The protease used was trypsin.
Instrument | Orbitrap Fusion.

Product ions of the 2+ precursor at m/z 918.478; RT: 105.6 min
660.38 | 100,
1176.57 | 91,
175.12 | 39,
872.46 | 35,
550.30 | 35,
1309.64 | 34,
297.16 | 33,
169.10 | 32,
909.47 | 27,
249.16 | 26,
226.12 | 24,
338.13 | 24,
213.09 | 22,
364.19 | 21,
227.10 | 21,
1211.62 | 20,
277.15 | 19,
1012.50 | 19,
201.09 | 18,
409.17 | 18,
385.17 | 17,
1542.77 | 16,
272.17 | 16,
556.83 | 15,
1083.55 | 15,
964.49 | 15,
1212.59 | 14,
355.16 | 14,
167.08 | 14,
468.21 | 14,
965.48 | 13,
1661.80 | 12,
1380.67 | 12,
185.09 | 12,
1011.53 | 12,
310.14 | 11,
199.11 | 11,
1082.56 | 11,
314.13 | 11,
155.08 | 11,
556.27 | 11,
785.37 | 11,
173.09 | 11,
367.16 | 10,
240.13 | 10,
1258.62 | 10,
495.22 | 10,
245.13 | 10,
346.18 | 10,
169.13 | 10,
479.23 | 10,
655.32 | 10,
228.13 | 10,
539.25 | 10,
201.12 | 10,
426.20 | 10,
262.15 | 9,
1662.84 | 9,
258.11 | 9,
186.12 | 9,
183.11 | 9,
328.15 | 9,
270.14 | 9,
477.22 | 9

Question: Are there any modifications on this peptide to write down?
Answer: No, none to report.

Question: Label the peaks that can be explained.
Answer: 173.09 -> EA-CO internal; 175.12 -> y1; 183.11 -> LS-H2O internal; 185.09 -> PD-CO internal; 201.09 -> EA internal; 201.12 -> LS internal; 213.09 -> PD internal; 245.13 -> y2-NH3; 249.16 -> a2; 262.15 -> y2; 277.15 -> b2; 346.18 -> b3-H2O; 364.19 -> b3; 477.22 -> b4-H2O; 495.22 -> b4; 550.30 -> y9²⁺; 660.38 -> y5; 872.46 -> y7; 909.47 -> prec-H2O²⁺; 964.49 -> b8; 1011.53 -> y8-NH3; 1176.57 -> b10; 1211.62 -> y10-NH3; 1542.77 -> y13-NH3

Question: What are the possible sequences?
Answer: LYSMIEARPDWVLSR
Certainty: 99%

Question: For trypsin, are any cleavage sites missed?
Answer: There are none.